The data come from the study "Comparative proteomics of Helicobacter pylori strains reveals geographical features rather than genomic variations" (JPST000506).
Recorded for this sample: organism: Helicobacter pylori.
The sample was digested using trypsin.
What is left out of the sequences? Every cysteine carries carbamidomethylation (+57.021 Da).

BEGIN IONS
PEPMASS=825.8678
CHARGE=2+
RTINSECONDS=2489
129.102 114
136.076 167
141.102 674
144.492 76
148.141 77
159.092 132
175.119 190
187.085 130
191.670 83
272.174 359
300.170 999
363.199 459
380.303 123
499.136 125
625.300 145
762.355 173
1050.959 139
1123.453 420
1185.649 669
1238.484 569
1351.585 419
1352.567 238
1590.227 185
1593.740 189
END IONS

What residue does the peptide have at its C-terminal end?
R (arginine).

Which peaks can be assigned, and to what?
  159.092 imm(W)
  175.119 y1
  272.174 a2
  300.170 b2
  363.199 y3
  625.300 y5
  762.355 y6
  1123.453 y9
  1238.484 y10
  1351.585 y11

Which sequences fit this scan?
LWIDNCSHFDSTR (99%)

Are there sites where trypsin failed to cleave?
Missed sites: 0.